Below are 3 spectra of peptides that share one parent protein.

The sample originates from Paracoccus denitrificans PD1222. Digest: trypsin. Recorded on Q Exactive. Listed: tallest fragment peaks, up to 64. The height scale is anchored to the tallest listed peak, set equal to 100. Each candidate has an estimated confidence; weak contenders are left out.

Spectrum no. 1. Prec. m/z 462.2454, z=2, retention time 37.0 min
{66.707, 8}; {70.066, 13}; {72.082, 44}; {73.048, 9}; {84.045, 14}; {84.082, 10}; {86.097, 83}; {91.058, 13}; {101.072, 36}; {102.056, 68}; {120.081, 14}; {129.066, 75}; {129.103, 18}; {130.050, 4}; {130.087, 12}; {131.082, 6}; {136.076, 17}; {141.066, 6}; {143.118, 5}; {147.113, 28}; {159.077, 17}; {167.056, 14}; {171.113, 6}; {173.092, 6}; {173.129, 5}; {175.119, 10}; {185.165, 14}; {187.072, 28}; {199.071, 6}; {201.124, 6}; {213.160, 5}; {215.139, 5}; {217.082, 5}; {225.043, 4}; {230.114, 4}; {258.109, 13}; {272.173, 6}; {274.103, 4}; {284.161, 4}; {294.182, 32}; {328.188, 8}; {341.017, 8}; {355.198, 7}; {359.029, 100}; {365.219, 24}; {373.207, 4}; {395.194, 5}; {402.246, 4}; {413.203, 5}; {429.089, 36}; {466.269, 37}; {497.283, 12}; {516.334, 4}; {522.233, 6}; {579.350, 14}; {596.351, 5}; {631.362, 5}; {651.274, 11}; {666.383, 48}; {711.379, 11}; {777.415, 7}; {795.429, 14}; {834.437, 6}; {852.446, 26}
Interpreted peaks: {"y1 +K": 147.113, "y2 +F": 294.182, "y3 +A": 365.219, "y4 +T": 466.269, "y5 +L": 579.350, "y6 +S": 666.383, "y7 +E": 795.429, "y8 +G": 852.446, "b2 +AG": 129.066, "b3 +E": 258.109, "y1-H2O": 129.103, "y1-NH3": 130.087, "y7-H2O": 777.415, "y8-H2O": 834.437, "a2": 101.072, "a3": 230.114, "GE-CO internal": 159.077, "TA internal": 173.092, "SL-CO internal": 173.129, "GE internal": 187.072, "ES-H2O internal": 199.071, "SL internal": 201.124, "LT internal": 215.139, "ES internal": 217.082, "GES internal": 274.103, "SLTA internal": 373.207, "imm. E-H2O": 84.045, "imm. K-NH3": 84.082, "imm. L/I": 86.097, "imm. E": 102.056, "imm. F": 120.081}
Top hit: AGESLTAFK [confident, 99%]

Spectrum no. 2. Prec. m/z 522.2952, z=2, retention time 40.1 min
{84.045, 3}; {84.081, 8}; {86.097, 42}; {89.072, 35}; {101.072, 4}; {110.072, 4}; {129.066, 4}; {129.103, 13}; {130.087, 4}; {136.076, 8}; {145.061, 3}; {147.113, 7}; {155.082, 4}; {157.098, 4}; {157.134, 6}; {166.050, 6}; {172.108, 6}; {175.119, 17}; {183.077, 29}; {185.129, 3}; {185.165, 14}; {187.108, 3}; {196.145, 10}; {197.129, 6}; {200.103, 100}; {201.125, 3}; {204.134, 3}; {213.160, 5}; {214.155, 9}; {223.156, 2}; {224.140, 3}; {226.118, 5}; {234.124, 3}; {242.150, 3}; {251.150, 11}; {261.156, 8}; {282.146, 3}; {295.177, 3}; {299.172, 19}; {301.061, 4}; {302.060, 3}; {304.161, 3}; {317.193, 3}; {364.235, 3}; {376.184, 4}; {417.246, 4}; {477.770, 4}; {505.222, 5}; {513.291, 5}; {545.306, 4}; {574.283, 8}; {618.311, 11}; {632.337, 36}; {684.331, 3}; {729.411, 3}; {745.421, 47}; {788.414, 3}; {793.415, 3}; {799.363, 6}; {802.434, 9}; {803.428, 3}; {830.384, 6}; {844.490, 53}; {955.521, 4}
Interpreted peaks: {"y1 +R": 175.119, "y2 +E": 304.161, "y3 +L": 417.246, "y4 +Q": 545.306, "y5 +S": 632.337, "y6 +L": 745.421, "y7 +V": 844.490, "b2 +AQ": 200.103, "b3 +V": 299.172, "y8-NH3": 955.521, "y8-H2O^2": 477.770, "b2-NH3": 183.077, "b3-NH3": 282.146, "a2": 172.108, "precursor-H2O^2": 513.291, "VL-CO internal": 185.165, "LS internal": 201.125, "VL internal": 213.160, "QL-CO internal": 214.155, "QL internal": 242.150, "imm. E-H2O": 84.045, "imm. L/I": 86.097, "imm. Q": 101.072}
Top hit: AQVLSQLER [confident, 99%]

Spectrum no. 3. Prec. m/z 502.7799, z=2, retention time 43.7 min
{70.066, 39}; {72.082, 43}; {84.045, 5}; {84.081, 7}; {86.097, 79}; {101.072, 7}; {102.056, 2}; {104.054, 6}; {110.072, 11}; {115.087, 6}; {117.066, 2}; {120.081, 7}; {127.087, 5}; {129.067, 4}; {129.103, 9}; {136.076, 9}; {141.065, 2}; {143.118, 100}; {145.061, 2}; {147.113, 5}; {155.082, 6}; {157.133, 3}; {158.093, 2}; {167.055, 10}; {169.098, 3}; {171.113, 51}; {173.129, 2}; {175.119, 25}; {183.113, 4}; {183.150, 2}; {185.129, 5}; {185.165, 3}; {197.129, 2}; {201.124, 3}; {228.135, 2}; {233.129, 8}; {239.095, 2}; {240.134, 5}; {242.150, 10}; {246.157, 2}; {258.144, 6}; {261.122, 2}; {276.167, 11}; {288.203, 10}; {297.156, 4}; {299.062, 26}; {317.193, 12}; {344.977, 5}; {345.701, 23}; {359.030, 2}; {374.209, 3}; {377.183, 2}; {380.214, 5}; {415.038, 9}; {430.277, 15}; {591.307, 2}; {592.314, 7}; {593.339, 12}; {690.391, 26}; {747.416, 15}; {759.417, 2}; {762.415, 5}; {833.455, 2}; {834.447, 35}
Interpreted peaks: {"y1 +R": 175.119, "y2 +A": 246.157, "y3 +A": 317.193, "y4 +L": 430.277, "y5 +Y": 593.339, "y6 +P": 690.391, "y6^2": 345.701, "y7 +G": 747.416, "y7^2": 374.209, "y8 +S": 834.447, "b2 +GL": 171.113, "b3 +S": 258.144, "y1-NH3": 158.093, "b3-H2O": 240.134, "b4-H2O": 297.156, "a2": 143.118, "SG-CO internal": 117.066, "GP-CO internal": 127.087, "SG internal": 145.061, "GP internal": 155.082, "LA-CO internal": 157.133, "LS-CO internal": 173.129, "LS-H2O internal": 183.113, "LA internal": 185.129, "LS internal": 201.124, "PY-CO internal": 233.129, "PY internal": 261.122, "imm. P": 70.066, "imm. L/I": 86.097, "imm. Y": 136.076}
Top hit: GLSGPYLAAR [confident, 99%]

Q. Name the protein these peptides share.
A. Tetratricopeptide TPR_2 repeat protein (Pden_0424, A1AZ44).

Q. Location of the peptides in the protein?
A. GLSGPYLAAR (87-96), AGESLTAFK (212-220), AQVLSQLER (269-277).

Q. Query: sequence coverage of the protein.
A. The coverage comes to 28 of 642 residues, or 4%.